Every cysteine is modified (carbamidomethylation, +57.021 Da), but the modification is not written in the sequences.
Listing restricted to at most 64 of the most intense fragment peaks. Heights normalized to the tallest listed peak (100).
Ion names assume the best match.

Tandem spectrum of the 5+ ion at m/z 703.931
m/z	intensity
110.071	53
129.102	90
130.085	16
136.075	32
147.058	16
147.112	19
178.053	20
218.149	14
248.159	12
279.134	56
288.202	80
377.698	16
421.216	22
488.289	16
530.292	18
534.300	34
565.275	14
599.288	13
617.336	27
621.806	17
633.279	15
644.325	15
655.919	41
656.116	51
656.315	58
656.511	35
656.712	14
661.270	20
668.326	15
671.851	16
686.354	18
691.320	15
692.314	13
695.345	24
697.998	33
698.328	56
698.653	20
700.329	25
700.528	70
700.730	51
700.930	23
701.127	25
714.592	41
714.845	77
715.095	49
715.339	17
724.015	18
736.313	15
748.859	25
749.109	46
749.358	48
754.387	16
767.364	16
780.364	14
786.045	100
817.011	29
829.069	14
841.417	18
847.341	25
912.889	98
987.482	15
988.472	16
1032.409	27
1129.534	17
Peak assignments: 488.289 = y4; 617.336 = y5 +E; 754.387 = y6 +H; 377.698 = y6++; 841.417 = y7 +S; 421.216 = y7++; 534.300 = y9++ +LL; 724.015 = y19+++; 786.045 = y21+++ +GE; 661.270 = b5; 847.341 = b7 +GE; 1032.409 = b9 +NA; 817.011 = b22+++; 700.329 = precursor-H2O^5; 700.528 = precursor-NH3^5; 110.071 = imm H; 700.730 = precursor-NH3^5 isotope; 700.930 = precursor-NH3^5 2nd isotope; 701.127 = precursor-NH3^5 3rd isotope
Possible identities:
#1 [Gln->pyro-Glu]-QEPWHGENAKGESGQSTNREQDLLSHEQKGR | 0.90
PTMs: cyclisation to pyroglutamate on the N-terminus; Intensity explained: 31%; Protein match: Semenogelin-1 (SEMG1, P04279); Location: 395-425; Neutral mass: 3514.619 Da

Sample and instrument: The sample under study is from Homo sapiens. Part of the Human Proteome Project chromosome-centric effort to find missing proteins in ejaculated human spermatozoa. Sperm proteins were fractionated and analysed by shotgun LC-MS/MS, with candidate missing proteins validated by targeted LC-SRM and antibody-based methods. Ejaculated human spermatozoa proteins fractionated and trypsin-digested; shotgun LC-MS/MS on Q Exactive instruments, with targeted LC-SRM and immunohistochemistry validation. Recorded for this sample: material: ejaculated spermatozoa. Cleaved with trypsin. Fragmentation technique: HCD.